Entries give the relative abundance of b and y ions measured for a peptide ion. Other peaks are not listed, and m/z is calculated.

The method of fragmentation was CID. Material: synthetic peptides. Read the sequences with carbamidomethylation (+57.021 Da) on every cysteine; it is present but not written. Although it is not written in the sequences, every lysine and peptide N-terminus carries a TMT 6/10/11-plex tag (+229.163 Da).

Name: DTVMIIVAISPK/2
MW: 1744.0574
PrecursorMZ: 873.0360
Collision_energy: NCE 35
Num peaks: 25
345.197 80 b_1
376.276 360 y_1
446.245 120 b_2
473.328 999 y_2
545.313 230 b_3
560.361 549 y_3
600.883 20 y_9(2+)
650.417 10 y_10(2+)
673.445 330 y_4
676.354 539 b_4
700.941 20 y_11(2+)
744.482 470 y_5
789.438 749 b_5
843.550 450 y_6
902.522 669 b_6
956.634 390 y_7
1001.590 579 b_7
1069.718 170 y_8
1072.627 709 b_8
1185.711 340 b_9
1200.759 170 y_9
1272.744 280 b_10
1299.827 50 y_10
1369.796 30 b_11
1400.875 40 y_11

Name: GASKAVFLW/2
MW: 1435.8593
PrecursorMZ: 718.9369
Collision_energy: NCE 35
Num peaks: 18
287.192 20 b_1
318.181 20 y_2
358.229 30 b_2
401.763 100 b_4(2+)
437.282 330 b_5(2+)
445.261 20 b_3
465.250 10 y_3
486.816 579 b_6(2+)
560.350 999 b_7(2+)
616.892 939 b_8(2+)
802.519 20 b_4
873.556 40 b_5
972.624 90 b_6
992.613 20 y_6
1079.645 50 y_7
1119.693 50 b_7
1150.682 10 y_8
1232.777 10 b_8

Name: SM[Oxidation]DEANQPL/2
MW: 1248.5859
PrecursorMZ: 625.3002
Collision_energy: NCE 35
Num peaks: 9
229.155 440 y_2
357.213 30 y_3
471.256 20 y_4
542.293 30 y_5
579.265 10 b_3
708.307 50 b_4
779.344 60 b_5
893.387 90 b_6
1021.446 999 b_7

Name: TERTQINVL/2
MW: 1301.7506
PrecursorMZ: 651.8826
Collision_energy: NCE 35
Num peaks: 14
331.218 10 b_1
359.208 10 b_4(2+)
423.238 60 b_5(2+)
460.260 50 b_2
479.780 40 b_6(2+)
536.801 999 b_7(2+)
586.356 390 y_5
616.362 20 b_3
717.409 10 b_4
843.505 60 y_7
845.468 30 b_5
958.552 40 b_6
972.547 20 y_8
1072.595 60 b_7

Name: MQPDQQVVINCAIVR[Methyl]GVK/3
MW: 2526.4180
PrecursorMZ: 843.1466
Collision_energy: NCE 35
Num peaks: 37
361.211 140 b_1
376.276 110 y_1
401.279 20 y_5(2+)
457.821 20 y_6(2+)
475.344 30 y_2
489.269 380 b_2
493.340 20 y_7(2+)
532.366 230 y_3
573.355 20 y_8(2+)
586.322 40 b_3
630.376 80 y_9(2+)
686.918 110 y_10(2+)
701.349 380 b_4
702.482 150 y_4
736.453 180 y_11(2+)
785.987 100 y_12(2+)
801.551 80 y_5
829.408 60 b_5
850.016 30 y_13(2+)
914.635 689 y_6
957.466 130 b_6
971.559 50 y_15(2+)
985.672 40 y_7
998.537 70 b_15(2+)
1020.085 999 y_16(2+)
1027.048 40 b_16(2+)
1056.535 140 b_7
1076.582 180 b_17(2+)
1084.115 160 y_17(2+)
1145.703 50 y_8
1155.603 120 b_8
1259.745 110 y_9
1268.687 80 b_9
1372.830 80 y_10
1382.730 20 b_10
1471.898 60 y_11
1570.966 30 y_12